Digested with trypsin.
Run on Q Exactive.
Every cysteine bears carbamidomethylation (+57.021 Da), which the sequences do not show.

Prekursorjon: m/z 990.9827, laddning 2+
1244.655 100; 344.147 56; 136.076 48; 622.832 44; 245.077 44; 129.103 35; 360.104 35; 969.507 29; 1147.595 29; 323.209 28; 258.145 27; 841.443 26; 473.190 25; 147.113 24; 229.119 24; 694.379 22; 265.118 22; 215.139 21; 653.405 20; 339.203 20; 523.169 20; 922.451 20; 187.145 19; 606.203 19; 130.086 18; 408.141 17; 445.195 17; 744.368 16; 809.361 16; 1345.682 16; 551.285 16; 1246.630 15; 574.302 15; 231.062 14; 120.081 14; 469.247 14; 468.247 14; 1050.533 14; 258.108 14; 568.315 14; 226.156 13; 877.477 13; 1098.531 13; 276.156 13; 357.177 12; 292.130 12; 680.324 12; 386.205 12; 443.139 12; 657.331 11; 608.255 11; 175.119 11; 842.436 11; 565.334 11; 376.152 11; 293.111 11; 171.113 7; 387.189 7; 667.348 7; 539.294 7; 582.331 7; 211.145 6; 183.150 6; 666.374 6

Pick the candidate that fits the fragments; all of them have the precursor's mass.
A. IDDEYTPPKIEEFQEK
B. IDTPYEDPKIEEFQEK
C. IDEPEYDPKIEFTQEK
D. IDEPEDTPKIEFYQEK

A.

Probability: 90%
Explained peaks: 120.08 imm F, 129.10 y1-H2O, 130.09 y1-NH3, 136.08 imm Y, 147.11 y1, 226.16 internal PK, 229.12 b2, 231.06 internal DD, 245.08 internal DE, 258.11 internal QE, 258.15 y2-H2O, 265.12 internal YT, 276.16 y2, 293.11 internal EY, 323.21 internal PPK, 344.15 b3, 360.10 internal DDE, 386.21 y3-H2O, 387.19 y3-NH3, 408.14 internal DEY, 445.20 a4, 473.19 b4, 523.17 internal DDEY, 551.29 y4, 565.33 internal PPKIE, 574.30 y9²⁺, 622.83 y10²⁺, 680.32 y5, 694.38 internal PPKIEE, 809.36 y6, 922.45 y7, 1050.53 y8, 1147.60 y9, 1244.66 y10, 1345.68 y11